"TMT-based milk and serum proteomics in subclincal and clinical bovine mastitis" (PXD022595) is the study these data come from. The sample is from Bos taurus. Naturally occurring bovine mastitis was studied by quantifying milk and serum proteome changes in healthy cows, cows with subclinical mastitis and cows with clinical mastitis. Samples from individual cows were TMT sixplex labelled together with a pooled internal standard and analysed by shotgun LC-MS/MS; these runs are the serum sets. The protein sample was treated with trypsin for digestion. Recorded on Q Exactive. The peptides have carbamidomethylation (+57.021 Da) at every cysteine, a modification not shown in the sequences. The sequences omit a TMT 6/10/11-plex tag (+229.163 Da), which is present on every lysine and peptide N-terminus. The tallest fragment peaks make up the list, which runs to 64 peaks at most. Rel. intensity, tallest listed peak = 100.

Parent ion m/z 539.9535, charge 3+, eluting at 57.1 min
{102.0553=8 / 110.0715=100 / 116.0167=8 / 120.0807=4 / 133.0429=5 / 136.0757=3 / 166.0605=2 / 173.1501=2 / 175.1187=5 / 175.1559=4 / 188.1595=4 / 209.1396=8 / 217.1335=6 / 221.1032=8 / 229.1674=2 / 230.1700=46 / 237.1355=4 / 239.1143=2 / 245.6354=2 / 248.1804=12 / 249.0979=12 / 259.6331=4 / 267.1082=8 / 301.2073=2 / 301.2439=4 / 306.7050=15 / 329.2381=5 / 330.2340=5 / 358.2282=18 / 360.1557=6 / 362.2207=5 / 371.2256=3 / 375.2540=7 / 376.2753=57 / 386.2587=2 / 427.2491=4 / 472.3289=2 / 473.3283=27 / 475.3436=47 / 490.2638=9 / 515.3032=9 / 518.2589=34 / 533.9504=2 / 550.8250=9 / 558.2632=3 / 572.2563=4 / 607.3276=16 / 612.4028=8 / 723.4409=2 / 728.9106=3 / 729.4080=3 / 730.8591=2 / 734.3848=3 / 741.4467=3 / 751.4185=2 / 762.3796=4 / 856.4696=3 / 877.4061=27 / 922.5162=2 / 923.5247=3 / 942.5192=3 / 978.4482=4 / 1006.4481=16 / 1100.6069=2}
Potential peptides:
#1 QCPFDEHVK | 0.99
Modified residues: only the fixed ones; Chemical formula: C66[13C]8H114N16[15N]2O20S; Calculated mass: 1616.8387 Da; Error: +0.0 ppm; Intensity explained: 73%; Bonds covered: 7 of 8; Taxon: Bos taurus; Measured neutral mass: 1616.839 Da; Residues the ladder does not order: P3-F4
Ion assignments: imm. H at 110.07 | y1 at 376.28 | y2 at 475.34 | intact tag at 230.17 | b2 at 518.26 | b5 at 877.41 | b1 at 358.23 | b6 at 1006.45 | y3^2+ at 306.71 | int EH-H2O at 249.10 | a2 at 490.26 | y3 at 612.40 | int HV-CO at 209.14 | int EH at 267.11 | imm. E at 102.06 | int PFD at 360.16 | imm. C(cam) at 133.04 | y4-H2O^2+ at 362.22 | a1 at 330.23 | b4 at 762.38 | b7^2+ at 572.26 | imm. F at 120.08 | int HV at 237.14 | a6 at 978.45 | y5 at 856.47 | y4^2+ at 371.23 | a4 at 734.38 | y4 at 741.45 | int EH-CO at 239.11 | y4-H2O at 723.44 | precursor-H2O^3+ at 533.95